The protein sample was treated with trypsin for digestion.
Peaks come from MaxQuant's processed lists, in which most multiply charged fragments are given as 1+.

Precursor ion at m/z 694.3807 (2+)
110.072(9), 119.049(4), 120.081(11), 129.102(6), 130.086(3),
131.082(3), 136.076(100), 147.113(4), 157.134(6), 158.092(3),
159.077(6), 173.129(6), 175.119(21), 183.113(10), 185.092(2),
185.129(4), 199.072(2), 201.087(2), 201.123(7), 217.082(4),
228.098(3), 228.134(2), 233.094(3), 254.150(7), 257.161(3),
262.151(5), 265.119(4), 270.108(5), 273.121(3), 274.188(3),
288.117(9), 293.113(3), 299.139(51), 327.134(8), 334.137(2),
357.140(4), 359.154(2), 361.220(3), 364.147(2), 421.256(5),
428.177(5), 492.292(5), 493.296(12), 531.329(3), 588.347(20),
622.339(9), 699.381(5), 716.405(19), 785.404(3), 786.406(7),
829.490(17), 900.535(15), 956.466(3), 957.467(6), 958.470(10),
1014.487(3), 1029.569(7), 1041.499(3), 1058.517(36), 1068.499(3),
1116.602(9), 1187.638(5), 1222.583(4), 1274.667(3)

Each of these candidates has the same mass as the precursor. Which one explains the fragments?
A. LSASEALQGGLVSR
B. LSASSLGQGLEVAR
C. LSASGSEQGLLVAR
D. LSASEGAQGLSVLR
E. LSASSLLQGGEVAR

The answer is LSASEALQGGLVSR, option A. Ion matches (b and y): 13 for A, 6 for B, 6 for C, 7 for D and 6 for E.

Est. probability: 0.99
Explained peaks:
158.09	y1-NH3
173.13	a2
175.12	y1
183.11	b2-H2O
201.12	b2
228.13	internal GGL
254.15	b3-H2O
262.15	y2
270.11	internal ASE-H2O
288.12	internal ASE
359.15	internal ASEA
361.22	y3
531.33	y5
588.35	y6
699.38	y7-NH3
716.41	y7
829.49	y8
900.54	y9
1029.57	y10
1116.60	y11
1187.64	y12
1274.67	y13